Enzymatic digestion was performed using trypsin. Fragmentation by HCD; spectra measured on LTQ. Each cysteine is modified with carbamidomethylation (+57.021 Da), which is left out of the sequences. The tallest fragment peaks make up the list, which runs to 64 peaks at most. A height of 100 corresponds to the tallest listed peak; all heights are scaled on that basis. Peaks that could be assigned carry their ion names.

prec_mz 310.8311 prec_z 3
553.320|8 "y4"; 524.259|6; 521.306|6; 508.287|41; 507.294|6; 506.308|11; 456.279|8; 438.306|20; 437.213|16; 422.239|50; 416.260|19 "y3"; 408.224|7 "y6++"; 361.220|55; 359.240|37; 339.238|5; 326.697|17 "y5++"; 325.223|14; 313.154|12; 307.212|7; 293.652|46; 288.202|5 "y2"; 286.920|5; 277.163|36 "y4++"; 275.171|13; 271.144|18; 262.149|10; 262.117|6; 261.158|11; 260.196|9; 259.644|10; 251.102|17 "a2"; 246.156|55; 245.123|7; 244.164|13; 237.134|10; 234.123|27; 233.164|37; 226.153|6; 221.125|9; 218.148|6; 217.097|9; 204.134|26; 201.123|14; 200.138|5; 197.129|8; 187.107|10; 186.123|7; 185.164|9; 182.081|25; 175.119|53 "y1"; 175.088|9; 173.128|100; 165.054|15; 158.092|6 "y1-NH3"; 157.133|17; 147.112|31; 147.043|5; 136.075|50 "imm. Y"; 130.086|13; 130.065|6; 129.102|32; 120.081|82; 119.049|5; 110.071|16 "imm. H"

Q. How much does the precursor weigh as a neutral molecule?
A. Take the m/z, subtract 1.00728, multiply what remains by 3, and you get 929.471 Da.

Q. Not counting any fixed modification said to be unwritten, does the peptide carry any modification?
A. No modification to report.

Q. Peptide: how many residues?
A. Length: 7 residues.

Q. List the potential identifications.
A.
1) DYVHQLR (0.99)

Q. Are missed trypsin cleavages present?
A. It has none.

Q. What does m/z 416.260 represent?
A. That's y3 at m/z 416.260, in other words the last 3 residues (QLR), charge 1+.